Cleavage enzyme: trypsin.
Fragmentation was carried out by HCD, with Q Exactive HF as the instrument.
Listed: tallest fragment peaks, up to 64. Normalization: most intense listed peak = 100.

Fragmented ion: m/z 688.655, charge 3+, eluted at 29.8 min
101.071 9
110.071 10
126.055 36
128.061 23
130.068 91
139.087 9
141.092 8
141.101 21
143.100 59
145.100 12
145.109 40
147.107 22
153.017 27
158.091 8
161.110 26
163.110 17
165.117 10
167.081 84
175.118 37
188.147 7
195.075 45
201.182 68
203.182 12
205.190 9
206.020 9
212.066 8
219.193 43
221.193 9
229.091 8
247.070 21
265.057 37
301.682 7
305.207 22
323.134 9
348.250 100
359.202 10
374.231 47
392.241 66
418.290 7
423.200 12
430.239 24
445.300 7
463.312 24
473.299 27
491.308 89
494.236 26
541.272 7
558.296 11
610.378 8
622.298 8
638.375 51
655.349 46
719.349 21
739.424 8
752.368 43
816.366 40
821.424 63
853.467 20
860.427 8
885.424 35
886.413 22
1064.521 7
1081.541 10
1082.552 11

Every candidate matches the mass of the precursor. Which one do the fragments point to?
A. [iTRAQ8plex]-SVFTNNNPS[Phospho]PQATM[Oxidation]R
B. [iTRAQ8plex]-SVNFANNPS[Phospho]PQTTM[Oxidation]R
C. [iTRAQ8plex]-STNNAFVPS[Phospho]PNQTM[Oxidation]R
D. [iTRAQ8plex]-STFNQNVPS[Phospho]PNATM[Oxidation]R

The answer is A, [iTRAQ8plex]-SVFTNNNPS[Phospho]PQATM[Oxidation]R. Totals of matched b and y ions: 11 for A, 4 for B, 3 for C and 4 for D.

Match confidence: very high, 99%
Annotation: y1 175.12; y3 423.20; y4 494.24; y5 622.30; y6 719.35; b1 392.24; b2 491.31; b3 638.38; b4 739.42; b5 853.47; b7 1081.54; y1-NH3 158.09; y3-CH4SO 359.20; y4-CH4SO 430.24; y5-CH4SO 558.30; y6-CH4SO 655.35; y8-H3PO4 885.42; b2-H2O 473.30; b7-NH3 1064.52; a2 463.31; a3 610.38; imm. Q 101.07; b7 13C 1082.55